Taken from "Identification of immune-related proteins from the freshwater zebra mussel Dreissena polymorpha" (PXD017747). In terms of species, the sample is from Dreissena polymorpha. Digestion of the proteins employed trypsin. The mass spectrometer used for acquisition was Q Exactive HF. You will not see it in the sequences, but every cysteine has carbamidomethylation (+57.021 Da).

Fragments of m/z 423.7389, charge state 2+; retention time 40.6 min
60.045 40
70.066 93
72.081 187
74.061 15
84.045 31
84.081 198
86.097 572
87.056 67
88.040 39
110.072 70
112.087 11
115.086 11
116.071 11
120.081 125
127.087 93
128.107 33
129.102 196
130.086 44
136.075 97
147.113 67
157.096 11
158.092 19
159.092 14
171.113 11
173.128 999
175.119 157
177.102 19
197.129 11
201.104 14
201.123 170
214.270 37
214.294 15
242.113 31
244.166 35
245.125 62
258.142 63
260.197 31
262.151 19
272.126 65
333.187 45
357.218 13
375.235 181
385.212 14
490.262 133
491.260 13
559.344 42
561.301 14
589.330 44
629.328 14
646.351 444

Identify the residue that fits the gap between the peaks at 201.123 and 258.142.
The step is 57.019; glycine (G) has residue mass 57.021 and matches it.

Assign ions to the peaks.
y1 +R (175.119), y2 +S (262.151), y3 +I (375.235), y4 +D (490.262), y5 +V (589.330), y6 +G (646.351), b2 +SL (201.123), b3 +G (258.142), y1-NH3 (158.092), y2-NH3 (245.125), y6-NH3 (629.328), a1 (60.045), a2 (173.128), int(GV-CO) (129.102), int(GV) (157.096), int(LG) (171.113), int(GVD) (272.126), immonium V (72.081), immonium L/I (86.097), immonium D (88.040), immonium R-NH3 (112.087)

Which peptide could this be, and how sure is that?
* SLGVDISR - 99%

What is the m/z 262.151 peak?
The peak at m/z 262.151 is the ion y2, which here means the last 2 residues (SR), charge 1+.

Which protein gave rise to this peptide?
Uncharacterized protein (DPMN_026635, A0A9D4LRI0), residues 51 to 58.

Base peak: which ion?
Peak at m/z 173.128, assigned a2: the first 2 residues (SL), charge 1+, minus CO.

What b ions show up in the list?
b2 and b3.